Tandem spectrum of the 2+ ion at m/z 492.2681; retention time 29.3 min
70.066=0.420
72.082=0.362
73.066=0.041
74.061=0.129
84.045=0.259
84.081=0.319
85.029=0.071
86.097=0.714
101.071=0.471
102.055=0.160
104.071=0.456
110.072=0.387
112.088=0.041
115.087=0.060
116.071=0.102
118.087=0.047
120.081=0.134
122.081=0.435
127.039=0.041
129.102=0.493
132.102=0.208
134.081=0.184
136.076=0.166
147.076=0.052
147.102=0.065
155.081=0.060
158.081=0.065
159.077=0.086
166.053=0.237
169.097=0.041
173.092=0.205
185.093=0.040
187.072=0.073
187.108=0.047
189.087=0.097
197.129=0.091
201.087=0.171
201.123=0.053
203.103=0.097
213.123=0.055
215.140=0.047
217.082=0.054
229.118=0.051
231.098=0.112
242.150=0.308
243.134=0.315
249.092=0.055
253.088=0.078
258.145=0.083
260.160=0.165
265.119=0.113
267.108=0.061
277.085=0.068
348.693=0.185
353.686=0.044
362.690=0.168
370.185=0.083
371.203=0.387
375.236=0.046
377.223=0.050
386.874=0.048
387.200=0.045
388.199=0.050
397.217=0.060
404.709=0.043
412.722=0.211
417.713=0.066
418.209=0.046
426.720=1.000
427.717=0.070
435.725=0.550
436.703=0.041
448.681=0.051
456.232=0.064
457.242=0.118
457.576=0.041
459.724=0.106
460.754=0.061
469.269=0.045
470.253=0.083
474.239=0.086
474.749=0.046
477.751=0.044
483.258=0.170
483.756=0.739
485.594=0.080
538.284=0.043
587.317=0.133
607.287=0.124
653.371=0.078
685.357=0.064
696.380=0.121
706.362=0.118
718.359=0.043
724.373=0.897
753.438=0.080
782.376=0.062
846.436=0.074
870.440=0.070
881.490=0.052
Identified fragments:
132.102  y1 +I
260.160  y2 +Q
397.217  y3 +H
753.438  y6 +RLS
377.223  y6^2
231.098  b2 +TE
387.200  b3 +R
587.317  b5 +LS
724.373  b6 +H
362.690  b6^2
426.720  b7^2 +Q
242.150  y2-18
243.134  y2-17
706.362  b6-18
353.686  b6-18^2
417.713  b7-18^2
418.209  b7-17^2
74.061  a1
203.103  a2
696.380  a6
483.258  precursor-18^2
483.756  precursor-17^2
84.045  immonium E-18
86.097  immonium L/I
101.071  immonium Q
102.055  immonium E
110.072  immonium H
112.088  immonium R-17
Leading candidate: TERLSHQI, probability 0.99
Mods: none
Molecular formula: C41H70N14O14
Theoretical neutral mass: 982.5196 Da
Error: +2.1 ppm
Share of listed intensity explained: 45%
Bond coverage: 5 of 7
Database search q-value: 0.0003
Observed mass: 982.522 Da

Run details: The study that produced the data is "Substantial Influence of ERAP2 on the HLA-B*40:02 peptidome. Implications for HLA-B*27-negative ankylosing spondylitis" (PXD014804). This one is from Homo sapiens. Conditions of this sample: strain: HMy2.C1R transfected with HLA-B*40:02; material: B lymphoblastoid cells; extract: HLA class I-bound peptides (W6/32 immunoaffinity, acid elution). Was there a digestion step? No, the peptides were measured without protease treatment. Instrument: Q Exactive (fragmentation by HCD).